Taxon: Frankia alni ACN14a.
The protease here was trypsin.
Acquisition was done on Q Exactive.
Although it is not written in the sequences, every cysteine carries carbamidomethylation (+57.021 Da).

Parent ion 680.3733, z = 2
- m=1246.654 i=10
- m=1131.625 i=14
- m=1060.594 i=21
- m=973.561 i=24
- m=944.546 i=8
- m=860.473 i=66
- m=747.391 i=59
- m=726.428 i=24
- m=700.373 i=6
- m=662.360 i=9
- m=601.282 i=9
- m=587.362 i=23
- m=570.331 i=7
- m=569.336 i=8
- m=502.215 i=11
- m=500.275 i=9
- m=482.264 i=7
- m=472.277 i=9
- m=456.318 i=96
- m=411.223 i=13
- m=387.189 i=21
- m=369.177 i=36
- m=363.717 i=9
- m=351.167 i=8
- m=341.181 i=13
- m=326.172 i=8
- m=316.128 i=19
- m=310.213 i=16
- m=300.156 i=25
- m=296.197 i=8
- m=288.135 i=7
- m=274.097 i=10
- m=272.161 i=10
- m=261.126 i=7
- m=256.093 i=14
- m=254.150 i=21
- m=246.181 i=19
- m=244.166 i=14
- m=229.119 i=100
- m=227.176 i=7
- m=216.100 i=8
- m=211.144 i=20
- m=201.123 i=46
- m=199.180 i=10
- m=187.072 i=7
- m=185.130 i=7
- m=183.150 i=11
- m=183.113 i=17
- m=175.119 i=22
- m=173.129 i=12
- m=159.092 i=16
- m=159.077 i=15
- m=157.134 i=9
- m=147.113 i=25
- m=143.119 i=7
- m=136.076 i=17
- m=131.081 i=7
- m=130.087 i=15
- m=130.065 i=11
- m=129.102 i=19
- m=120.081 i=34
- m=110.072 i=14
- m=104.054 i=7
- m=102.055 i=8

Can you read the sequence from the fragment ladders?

The precursor's neutral mass is 1358.732 Da, given m/z 680.3733 and charge 2+.

y-ion series, C-terminus onward, starting at 19.018 (water plus a proton):
y1 147.113: +128.095 = K
y2 246.181: +99.068 = V
y4 456.318: +210.137 = maybe L/I + P; order not shown
y5 587.362: +131.044 = M
y6 747.391: +160.029 = C(+57.02)
y7 860.473: +113.082 = L/I
y8 973.561: +113.088 = L/I
y9 1060.594: +87.033 = S
y10 1131.625: +71.031 = A
y11 1246.654: +115.029 = D
From the last y ion to the whole peptide (MH+): 113.09 = L/I

b series, read from the N-terminus, beginning at a proton (1.007):
b2 229.119: +228.112 = maybe D + L/I, or E + V, or M + P; order not shown
b3 300.156: +71.037 = A
b4 387.189: +87.033 = S
b5 500.275: +113.086 = L/I

Sequence with mass gaps: LDASLLCM{210.137}VK. L is written for L/I.

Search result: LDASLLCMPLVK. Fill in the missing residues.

Gap 210.137 -> PL (210.137)
Peptide mass: 1358.730 Da (calculated).

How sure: 99%
Identified fragments: imm M at 104.054; y1-H2O at 129.102; y1-NH3 at 130.087; int. AS-CO at 131.081; y1 at 147.113; int. AS at 159.077; int. PL-CO at 183.150; int. DA at 187.072; int. LL-CO at 199.180; a2 at 201.123; int. PL at 211.144; int. LL at 227.176; b2 at 229.119; y2 at 246.181; a3 at 272.161; b3 at 300.156; int. PLV at 310.213; b4-H2O at 369.177; b4 at 387.189; y4 at 456.318; a5 at 472.277; b5-H2O at 482.264; b5 at 500.275; int. LCMP at 502.215; y5-NH3 at 570.331; y5 at 587.362; y6 at 747.391; y7 at 860.473; y8 at 973.561; y9 at 1060.594; y10 at 1131.625; y11 at 1246.654